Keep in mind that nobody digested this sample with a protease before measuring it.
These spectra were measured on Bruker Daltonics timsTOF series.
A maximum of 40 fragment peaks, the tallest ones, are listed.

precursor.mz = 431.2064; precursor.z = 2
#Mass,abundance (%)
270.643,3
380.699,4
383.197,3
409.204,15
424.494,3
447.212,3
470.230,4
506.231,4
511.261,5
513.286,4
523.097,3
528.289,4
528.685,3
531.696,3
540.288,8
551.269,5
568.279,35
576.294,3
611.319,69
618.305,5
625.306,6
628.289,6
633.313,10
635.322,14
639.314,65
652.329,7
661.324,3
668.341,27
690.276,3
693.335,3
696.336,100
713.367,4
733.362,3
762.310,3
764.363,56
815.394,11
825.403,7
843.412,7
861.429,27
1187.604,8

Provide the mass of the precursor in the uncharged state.
The value is 860.398 Da, the product of (m/z − 1.00728) and 2.

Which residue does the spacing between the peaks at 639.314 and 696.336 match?
The match is glycine (G): gap 57.022, residue mass 57.021.

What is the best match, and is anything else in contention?
1) PERAGGAGF: probable, 90%

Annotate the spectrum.
b3 = 383.197; b5 = 511.261; a6 = 540.288; b6 = 568.279; a7 = 611.319; y7 = 635.322; b7 = 639.314; a8 = 668.341; b8 = 696.336; y8 = 764.363